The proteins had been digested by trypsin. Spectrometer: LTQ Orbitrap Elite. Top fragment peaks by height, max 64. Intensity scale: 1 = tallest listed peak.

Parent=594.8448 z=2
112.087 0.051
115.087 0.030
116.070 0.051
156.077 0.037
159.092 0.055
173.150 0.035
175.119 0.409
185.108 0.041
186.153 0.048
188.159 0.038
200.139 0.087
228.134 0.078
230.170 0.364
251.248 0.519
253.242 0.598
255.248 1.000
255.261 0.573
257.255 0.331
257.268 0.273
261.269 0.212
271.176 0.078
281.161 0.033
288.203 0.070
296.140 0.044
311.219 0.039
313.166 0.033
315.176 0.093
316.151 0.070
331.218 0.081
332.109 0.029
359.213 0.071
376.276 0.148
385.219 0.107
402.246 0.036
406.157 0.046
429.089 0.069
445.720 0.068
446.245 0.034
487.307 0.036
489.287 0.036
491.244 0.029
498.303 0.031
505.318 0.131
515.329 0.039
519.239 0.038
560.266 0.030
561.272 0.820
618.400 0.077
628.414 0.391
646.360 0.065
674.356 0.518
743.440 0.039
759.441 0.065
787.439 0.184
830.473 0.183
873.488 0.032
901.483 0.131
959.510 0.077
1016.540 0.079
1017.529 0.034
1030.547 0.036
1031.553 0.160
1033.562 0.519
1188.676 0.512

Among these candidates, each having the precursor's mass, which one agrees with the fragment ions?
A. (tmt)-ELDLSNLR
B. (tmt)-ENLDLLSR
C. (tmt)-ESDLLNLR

It's C: (tmt)-ESDLLNLR.

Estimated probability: 0.99
Peak labels:
  561.272 b3
  674.356 b4
  1188.676 parent
  175.119 y1
  628.414 y5
  230.170 tag ion
  787.439 b5
  830.473 y7
  901.483 b6
  385.219 y3-NH3
  331.218 a1
  271.176 y2-NH3
  359.213 b1
  316.151 int SDL
  288.203 y2
  646.360 a4
  759.441 a5
  112.087 immonium R-NH3
  515.329 y4
  743.440 y6
  402.246 y3
  446.245 b2
  873.488 a6
  498.303 y4-NH3